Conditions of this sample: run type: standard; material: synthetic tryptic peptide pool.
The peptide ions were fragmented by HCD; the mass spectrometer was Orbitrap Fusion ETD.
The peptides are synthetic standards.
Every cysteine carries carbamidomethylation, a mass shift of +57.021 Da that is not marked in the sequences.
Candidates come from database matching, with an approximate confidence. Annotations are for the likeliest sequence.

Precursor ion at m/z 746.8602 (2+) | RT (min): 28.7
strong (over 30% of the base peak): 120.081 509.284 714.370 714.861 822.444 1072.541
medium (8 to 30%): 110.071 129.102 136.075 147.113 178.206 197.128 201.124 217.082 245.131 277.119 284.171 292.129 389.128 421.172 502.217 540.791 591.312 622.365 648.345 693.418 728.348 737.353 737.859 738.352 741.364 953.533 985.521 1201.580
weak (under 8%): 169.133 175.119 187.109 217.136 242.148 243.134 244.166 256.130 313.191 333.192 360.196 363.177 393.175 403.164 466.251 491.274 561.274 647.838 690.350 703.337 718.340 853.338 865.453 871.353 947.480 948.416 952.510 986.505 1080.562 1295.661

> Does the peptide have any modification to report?
None.

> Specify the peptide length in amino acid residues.
A total of 13 residues.

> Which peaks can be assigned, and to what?
110.071: imm H, 120.081: imm F, 129.102: y1-H2O+, 136.075: imm Y, 147.113: y1+, 217.082: ES internal, 277.119: FE internal, 284.171: y2+, 292.129: b3+, 363.177: PQH internal, 393.175: a4+, 403.164: b4-H2O+, 421.172: b4+, 491.274: y4-H2O+, 509.284: y4+, 622.365: y5+, 703.337: y12++, 737.859: precursor-H2O++, 738.352: precursor-NH3++, 822.444: y7+, 853.338: b8-H2O+, 871.353: b8+, 985.521: y8+, 1072.541: y9+, 1201.580: y10+

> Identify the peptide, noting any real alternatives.
1. SGFESYEALPQHK	0.99

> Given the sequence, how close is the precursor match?
Taking 746.8570 as the calculated m/z, the error equals +4.3 ppm.

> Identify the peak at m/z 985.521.
mz=985.521; ion=y8+; description=the last 8 residues (YEALPQHK), charge 1+

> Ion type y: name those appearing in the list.
y1, y2, y4, y5, y7, y8, y9, y10 and y12.

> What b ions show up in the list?
b3, b4 and b8.